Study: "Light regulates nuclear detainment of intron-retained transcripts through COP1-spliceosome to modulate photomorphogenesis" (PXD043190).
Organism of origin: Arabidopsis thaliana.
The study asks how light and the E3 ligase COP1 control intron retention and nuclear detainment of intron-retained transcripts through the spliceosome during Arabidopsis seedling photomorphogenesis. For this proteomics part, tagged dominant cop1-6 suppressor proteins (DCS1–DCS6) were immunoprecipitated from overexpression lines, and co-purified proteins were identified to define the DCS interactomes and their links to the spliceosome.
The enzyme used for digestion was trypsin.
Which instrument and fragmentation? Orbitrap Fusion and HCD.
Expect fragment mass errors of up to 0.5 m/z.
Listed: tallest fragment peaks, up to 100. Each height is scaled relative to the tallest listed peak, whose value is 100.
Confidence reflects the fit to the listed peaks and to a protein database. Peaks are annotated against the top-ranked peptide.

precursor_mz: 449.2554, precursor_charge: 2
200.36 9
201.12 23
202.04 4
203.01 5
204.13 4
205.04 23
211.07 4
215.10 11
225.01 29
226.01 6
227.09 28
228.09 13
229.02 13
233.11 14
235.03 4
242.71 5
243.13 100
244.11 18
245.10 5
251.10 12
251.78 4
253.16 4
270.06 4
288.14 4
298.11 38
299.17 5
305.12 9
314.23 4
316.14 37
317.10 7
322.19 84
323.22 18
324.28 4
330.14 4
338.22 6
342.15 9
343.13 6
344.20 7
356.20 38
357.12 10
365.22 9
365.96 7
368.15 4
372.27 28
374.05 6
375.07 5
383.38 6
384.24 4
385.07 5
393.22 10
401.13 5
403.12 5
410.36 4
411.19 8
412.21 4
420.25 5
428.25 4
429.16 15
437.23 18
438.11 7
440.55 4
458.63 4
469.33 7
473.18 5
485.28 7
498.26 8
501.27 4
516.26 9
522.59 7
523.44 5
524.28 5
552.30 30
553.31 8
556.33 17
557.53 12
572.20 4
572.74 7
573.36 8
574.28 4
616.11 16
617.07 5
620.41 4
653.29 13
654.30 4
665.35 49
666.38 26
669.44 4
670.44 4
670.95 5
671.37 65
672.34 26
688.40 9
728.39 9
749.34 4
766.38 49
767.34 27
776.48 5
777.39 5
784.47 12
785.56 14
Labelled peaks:
b2+ 227.09
y2+ 243.13
a3+ 314.23
y3-H2O+ 338.22
b3+ 342.15
y3+ 356.20
y3+ 13C 357.12
b4-H2O+ 411.19
b4+ 429.16
y4+ 469.33
y5+ 556.33
y6-H2O+ 653.29
y6-H2O+ 13C 654.30
y6+ 671.37
y6+ 13C 672.34
y7+ 784.47
Best hit: LIDSIISH (99%)
Modifications: none
Formula: C40H68N10O13
Matched intensity: 28%
Measured neutral mass: 896.496 Da
Residues the ladder does not order: S7-H8